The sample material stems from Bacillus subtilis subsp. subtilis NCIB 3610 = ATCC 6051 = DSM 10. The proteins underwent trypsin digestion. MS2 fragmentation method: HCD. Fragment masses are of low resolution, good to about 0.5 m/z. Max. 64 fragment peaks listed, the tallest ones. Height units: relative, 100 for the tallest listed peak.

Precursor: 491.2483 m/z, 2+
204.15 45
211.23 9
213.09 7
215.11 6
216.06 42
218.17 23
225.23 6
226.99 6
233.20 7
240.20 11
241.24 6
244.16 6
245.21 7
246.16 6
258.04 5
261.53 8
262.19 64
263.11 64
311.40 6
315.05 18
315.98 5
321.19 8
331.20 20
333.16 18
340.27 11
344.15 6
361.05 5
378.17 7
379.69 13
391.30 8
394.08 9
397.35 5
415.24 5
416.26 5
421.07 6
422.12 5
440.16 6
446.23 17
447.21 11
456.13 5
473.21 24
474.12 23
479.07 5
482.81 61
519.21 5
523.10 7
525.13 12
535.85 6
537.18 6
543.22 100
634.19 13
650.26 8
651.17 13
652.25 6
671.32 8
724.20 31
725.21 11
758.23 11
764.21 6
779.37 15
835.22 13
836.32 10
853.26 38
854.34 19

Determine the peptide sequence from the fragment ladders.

Precursor at m/z 491.2483 and 2+, hence neutral mass 980.482 Da.

The y ions, taken from the C-terminus, build up from water plus a proton (19.018):
y2 218.17: +199.15 = a mass that would fit A + K/Q
y3 331.20: +113.03 = L/I
y4 446.23: +115.03 = D
y6 724.20: +277.97 = a mass that would fit D + Y, or F + M, or M + M(+15.99)
y7 853.26: +129.06 = E
From the last y ion up to MH+: 128.23 = K/Q

Start at 1.007 (a proton) and follow the b series from the N-terminus:
b2 258.04: +257.03 = a mass that would fit A + W, or C(+57.02) + P, or E + K/Q, or R + T
b3 421.07: +163.03 = Y
b5 651.17: +230.10 = a mass that would fit D + D, or E + T, or M + V
b6 764.21: +113.04 = L/I
b7 835.22: +71.01 = A
Gap from the last b ion to MH+ - H2O: 128.26 = K/Q

b 421.07 plus y 446.23 differs from the neutral mass plus two protons by 115.20 = D

Sequence matched: KEYDDIAK (theoretical mass 980.481 Da). Telling L from I or K from Q takes more than these masses.

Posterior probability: 99%
Matched peaks:
218.17	y2
240.20	b2-H2O
258.04	b2
331.20	y3
421.07	b3
446.23	y4
519.21	b4-NH3
634.19	b5-NH3
651.17	b5
652.25	b5 isotope
724.20	y6
725.21	y6 isotope
764.21	b6
835.22	b7
853.26	y7
854.34	y7 isotope